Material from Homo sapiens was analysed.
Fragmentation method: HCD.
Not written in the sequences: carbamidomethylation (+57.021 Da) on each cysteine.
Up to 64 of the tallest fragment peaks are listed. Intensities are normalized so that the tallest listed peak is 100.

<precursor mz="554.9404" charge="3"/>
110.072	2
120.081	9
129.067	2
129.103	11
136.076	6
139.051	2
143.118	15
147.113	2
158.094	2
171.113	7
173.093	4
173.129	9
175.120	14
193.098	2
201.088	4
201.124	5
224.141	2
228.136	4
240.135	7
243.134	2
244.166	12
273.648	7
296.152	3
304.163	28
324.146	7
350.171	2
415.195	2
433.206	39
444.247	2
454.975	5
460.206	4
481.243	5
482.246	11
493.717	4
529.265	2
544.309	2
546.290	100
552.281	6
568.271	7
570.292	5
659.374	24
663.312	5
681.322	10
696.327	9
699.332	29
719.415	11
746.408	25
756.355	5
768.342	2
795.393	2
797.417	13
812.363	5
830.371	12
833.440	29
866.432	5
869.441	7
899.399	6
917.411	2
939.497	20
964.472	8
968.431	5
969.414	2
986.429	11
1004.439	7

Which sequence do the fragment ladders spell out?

A neutral mass of 1661.799 Da follows from the precursor at m/z 554.9404 with charge 3+.

The y series is read from the C-terminus and starts from water plus a proton (19.018):
y1 175.120: +156.102 = R
y2 304.163: +129.043 = E
y3 433.206: +129.043 = E
y4 546.290: +113.084 = L/I
y5 659.374: +113.084 = L/I
y6 746.408: +87.034 = S
y7 833.440: +87.032 = S
y8 964.472: +131.032 = M
MH+ minus the last y ion: 698.33 = an unresolved gap

b-ion ladder, read starting at the N-terminus, from a single proton (1.007):
b? 240.135: +239.128 = an unresolved gap
b? 570.292: +330.157 = an unresolved gap
b? 699.332: +129.040 = E
b? 830.371: +131.039 = M
b? 917.411: +87.040 = S
b? 1004.439: +87.028 = S

Sequence with mass gaps: [239.128][330.157]EMSSLLEER. Each L may be isoleucine.

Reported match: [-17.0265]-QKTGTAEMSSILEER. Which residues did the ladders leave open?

The gap of 239.128 is [-17.0265]-QK, calculated 239.127.
The gap of 330.157 is TGTA, calculated 330.154.
The whole peptide comes to 1661.793 Da, against 1661.799 measured.

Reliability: 99%
Marked peaks: 158.094 = y1-NH3+ | 173.093 = internal-TA | 173.129 = internal-SI-CO | 175.120 = y1+ | 201.088 = internal-AE | 201.124 = internal-SI | 240.135 = b2+ | 243.134 = internal-LE | 273.648 = y4++ | 304.163 = y2+ | 350.171 = b7++ | 415.195 = y3-H2O+ | 433.206 = y3+ | 481.243 = b5-H2O+ | 493.717 = b10-H2O++ | 529.265 = y4-NH3+ | 546.290 = y4+ | 552.281 = b6-H2O+ | 570.292 = b6+ | 659.374 = y5+ | 681.322 = b7-H2O+ | 699.332 = b7+ | 746.408 = y6+ | 812.363 = b8-H2O+ | 830.371 = b8+ | 833.440 = y7+ | 899.399 = b9-H2O+ | 917.411 = b9+ | 964.472 = y8+ | 986.429 = b10-H2O+ | 1004.439 = b10+